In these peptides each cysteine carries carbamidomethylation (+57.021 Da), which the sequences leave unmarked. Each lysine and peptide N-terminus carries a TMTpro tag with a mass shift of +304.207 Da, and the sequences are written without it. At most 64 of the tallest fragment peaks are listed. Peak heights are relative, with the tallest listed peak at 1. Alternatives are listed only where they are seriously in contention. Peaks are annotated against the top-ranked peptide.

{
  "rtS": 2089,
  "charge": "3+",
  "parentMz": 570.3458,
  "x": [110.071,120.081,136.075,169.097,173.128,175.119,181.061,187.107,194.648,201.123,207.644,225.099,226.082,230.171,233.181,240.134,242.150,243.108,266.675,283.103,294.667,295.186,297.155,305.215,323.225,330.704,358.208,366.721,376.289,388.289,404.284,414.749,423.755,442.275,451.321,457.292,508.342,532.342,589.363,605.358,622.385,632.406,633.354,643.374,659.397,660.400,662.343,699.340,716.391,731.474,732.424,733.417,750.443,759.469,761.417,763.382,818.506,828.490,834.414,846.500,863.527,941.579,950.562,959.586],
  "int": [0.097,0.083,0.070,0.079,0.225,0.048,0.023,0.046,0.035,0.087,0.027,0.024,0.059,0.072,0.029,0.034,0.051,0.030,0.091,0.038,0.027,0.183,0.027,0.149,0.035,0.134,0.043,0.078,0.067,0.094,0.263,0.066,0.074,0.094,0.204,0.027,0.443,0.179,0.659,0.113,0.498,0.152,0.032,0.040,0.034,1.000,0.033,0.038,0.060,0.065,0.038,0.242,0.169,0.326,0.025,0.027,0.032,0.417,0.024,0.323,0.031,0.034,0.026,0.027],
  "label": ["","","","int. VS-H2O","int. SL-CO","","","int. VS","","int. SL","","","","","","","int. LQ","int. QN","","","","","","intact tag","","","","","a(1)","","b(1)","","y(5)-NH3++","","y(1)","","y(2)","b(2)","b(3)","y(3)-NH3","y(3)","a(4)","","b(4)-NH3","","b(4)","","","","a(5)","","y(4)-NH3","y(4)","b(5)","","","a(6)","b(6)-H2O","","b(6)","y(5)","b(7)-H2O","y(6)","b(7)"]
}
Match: VQGAVSLQNGK
Estimated confidence: 0.99
Modified residues: only the fixed ones; Formula: C62[13C]14H131N17[15N]4O22; Calculated mass: 1708.0129 Da; Precursor error: +1.6 ppm; Intensity explained: 77%; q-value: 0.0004; Taxon: Homo sapiens; Neutral mass: 1708.016 Da; Order not shown by the fragments: none

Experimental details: Sample organism: Homo sapiens. Sample conditions: material: cells. The proteins underwent trypsin digestion. Fragmentation | HCD.